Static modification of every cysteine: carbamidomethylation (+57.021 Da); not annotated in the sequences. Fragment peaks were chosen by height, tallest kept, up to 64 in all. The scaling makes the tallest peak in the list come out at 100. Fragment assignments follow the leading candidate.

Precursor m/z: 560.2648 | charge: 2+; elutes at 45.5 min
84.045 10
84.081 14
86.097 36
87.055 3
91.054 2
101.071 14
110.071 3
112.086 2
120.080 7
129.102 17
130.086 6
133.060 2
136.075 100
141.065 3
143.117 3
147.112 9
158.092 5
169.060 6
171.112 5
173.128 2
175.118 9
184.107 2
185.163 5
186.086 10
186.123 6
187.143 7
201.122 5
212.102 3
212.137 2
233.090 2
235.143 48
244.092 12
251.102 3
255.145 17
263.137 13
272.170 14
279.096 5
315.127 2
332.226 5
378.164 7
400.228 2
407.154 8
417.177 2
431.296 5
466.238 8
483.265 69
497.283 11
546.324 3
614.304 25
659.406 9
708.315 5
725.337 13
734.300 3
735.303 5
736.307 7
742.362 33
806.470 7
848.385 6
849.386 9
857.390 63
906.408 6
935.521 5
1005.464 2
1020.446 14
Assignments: 84.05 -> Q-NH3 immonium, 87.06 -> N immonium, 101.07 -> Q immonium, 112.09 -> R-NH3 immonium, 136.08 -> Y immonium, 158.09 -> y1-NH3+, 175.12 -> y1+, 184.11 -> internal PN-CO, 212.10 -> internal PN, 235.14 -> a2+, 244.09 -> internal DQ, 251.10 -> internal YD-CO, 255.15 -> y2-NH3+, 263.14 -> b2+, 272.17 -> y2+, 279.10 -> internal YD, 378.16 -> b3+, 407.15 -> internal YDQ, 466.24 -> y4-NH3+, 483.27 -> y4+, 614.30 -> y5+, 725.34 -> y6-NH3+, 742.36 -> y6+, 857.39 -> y7+, 1020.45 -> y8+
Sequence: VYDQMPNPR, 99%
Monoisotopic mass: 1118.5179 Da
Precursor error: -2.5 ppm
Cleavages seen: 7 of 8
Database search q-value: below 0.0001
Protein's organism: Mytilus edulis
Precursor neutral mass: 1118.515 Da
Order not shown by the fragments: P6-N7

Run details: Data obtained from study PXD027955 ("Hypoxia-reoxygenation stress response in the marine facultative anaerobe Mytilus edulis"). The sample was prepared from Mytilus edulis. Experimental condition: material: digestive gland mitochondria; extract: phosphoprotein enrichment; treatment: normoxic control. Protease: trypsin. Instrument of acquisition: Q Exactive.